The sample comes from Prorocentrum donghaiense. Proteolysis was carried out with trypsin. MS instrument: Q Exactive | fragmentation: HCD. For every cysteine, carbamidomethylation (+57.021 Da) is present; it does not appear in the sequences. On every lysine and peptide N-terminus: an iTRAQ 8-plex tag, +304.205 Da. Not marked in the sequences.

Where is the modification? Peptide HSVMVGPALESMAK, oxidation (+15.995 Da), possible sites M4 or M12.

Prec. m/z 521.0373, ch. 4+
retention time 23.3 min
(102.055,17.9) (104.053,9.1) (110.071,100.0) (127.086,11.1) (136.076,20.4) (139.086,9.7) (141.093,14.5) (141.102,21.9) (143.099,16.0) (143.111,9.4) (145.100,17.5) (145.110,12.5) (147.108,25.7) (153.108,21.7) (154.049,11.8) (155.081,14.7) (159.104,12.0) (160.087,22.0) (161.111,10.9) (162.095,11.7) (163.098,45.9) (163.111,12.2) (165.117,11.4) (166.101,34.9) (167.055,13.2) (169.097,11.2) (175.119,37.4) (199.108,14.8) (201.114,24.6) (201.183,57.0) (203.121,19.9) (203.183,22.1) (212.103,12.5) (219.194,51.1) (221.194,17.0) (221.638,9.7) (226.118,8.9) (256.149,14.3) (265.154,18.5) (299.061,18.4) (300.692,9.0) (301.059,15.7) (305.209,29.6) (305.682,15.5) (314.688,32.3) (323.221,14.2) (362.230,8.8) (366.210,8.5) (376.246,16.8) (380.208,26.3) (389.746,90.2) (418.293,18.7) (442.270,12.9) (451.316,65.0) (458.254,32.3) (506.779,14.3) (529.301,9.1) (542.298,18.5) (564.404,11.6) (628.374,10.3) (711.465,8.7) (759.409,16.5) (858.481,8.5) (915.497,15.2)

M12 bears the modification, and the peptide is HSVMVGPALESM(ox)AK. Compatible with b4++ at 380.208, b6++ at 458.254 and b8++ at 542.298: M12. Not compatible: M4.

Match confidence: 99%
Marked peaks: [(102.06, "E immonium"), (104.05, "M immonium"), (110.07, "H immonium"), (221.64, "b1++"), (226.12, "internal GPA"), (256.15, "b2-H2O++"), (265.15, "b2++"), (305.21, "whole tag"), (305.68, "b3-H2O++"), (314.69, "b3++"), (380.21, "b4++"), (442.27, "b1"), (451.32, "y1"), (458.25, "b6++"), (506.78, "b7++"), (529.30, "b2"), (542.30, "b8++"), (628.37, "b3"), (759.41, "b4"), (858.48, "b5"), (915.50, "b6")]